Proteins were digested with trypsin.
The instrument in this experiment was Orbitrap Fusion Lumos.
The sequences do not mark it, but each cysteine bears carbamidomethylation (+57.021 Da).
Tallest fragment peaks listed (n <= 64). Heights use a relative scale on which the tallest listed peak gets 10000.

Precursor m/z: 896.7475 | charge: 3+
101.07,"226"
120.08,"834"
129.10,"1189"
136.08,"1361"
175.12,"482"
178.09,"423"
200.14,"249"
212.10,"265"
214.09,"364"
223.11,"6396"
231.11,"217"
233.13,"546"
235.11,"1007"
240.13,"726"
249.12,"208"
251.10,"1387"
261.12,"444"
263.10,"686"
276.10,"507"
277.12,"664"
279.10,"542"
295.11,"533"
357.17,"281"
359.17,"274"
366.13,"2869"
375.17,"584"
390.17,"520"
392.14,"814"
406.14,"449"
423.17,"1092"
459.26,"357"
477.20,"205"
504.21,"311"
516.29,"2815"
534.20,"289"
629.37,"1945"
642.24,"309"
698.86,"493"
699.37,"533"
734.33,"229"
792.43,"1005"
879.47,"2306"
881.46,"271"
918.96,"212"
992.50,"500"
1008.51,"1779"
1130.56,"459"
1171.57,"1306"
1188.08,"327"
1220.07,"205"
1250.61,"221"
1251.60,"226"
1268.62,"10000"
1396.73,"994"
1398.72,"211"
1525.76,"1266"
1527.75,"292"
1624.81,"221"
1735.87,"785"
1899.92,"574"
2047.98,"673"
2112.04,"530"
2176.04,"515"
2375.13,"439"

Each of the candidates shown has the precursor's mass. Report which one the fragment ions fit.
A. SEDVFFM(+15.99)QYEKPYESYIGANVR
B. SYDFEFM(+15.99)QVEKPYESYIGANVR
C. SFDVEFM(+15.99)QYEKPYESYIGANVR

Candidate B. Matches (b and y ions) = 12 for A, 17 for B and 13 for C.

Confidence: firm
Matched peaks: 101.07: Q immonium, 120.08: F immonium, 136.08: Y immonium, 175.12: y1, 223.11: a2, 233.13: int PY-CO, 235.11: int DF-CO, 249.12: int FE-CO, 251.10: b2, 261.12: int PY, 263.10: int DF, 276.10: int M(+15.99)Q, 277.12: int FE, 279.10: int YD, 295.11: int FM(+15.99), 357.17: int QVE, 366.13: b3, 375.17: int M(+15.99)QV, 390.17: int PYE, 392.14: int DFE, 423.17: int FM(+15.99)Q, 459.26: y4, 504.21: int M(+15.99)QVE, 516.29: y5, 629.37: y6, 642.24: b5, 698.86: y12^2, 792.43: y7, 879.47: y8, 1008.51: y9, 1171.57: y10, 1250.61: y11-H2O, 1251.60: y11-NH3, 1268.62: y11, 1396.73: y12, 1525.76: y13, 1735.87: y15-NH3, 1899.92: y16, 2112.04: y18-CH4SO, 2176.04: y18